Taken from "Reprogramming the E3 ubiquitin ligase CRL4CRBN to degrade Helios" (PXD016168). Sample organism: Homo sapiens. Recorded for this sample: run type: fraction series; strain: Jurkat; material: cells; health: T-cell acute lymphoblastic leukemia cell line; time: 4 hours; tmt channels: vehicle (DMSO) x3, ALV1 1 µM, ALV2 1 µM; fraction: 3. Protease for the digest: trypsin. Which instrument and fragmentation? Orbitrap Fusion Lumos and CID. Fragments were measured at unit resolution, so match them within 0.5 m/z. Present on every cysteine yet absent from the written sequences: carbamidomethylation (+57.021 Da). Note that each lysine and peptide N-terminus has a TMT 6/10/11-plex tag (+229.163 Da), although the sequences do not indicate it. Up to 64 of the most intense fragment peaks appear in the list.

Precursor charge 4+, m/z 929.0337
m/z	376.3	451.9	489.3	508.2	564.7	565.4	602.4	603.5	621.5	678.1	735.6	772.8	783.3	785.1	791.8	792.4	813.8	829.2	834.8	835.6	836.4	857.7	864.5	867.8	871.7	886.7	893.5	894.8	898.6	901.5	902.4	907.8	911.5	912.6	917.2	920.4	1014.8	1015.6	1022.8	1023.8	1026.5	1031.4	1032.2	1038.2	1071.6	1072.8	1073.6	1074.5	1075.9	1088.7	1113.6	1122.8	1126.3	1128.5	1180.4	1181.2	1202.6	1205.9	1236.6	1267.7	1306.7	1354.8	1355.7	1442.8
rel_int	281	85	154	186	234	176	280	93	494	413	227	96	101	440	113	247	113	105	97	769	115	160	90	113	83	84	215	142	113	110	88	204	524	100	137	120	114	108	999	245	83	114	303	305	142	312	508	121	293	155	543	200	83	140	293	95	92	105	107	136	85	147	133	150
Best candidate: SENVQDLLLLDVTPLSLGIETAGGVM(+15.99)TVLIK
Match confidence: very likely
Modifications: oxidation on M26
Chemical formula: C160[13C]8H288N36[15N]2O52S
Calculated monoisotopic mass: 3712.0990 Da
Share of listed intensity explained: 42%
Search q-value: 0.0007
Protein: Heat shock cognate 71 kDa protein (HSPA8, P11142)
Order not fixed by the main ion series: S1-L8, P14-V28
What each peak is: 376.3 (y1); 489.3 (y2); 602.4 (y3); 1022.8 (y18^2); 1073.6 (y19^2); 1122.8 (y20^2); 1180.4 (y21^2); 1236.6 (y22^2); 1128.5 (b8); 621.5 (b9^2); 1354.8 (b10); 678.1 (b10^2); 785.1 (b12^2); 835.6 (b13^2); 1088.7 (y8-17); 603.5 (y3 13C); 1355.7 (b10 13C)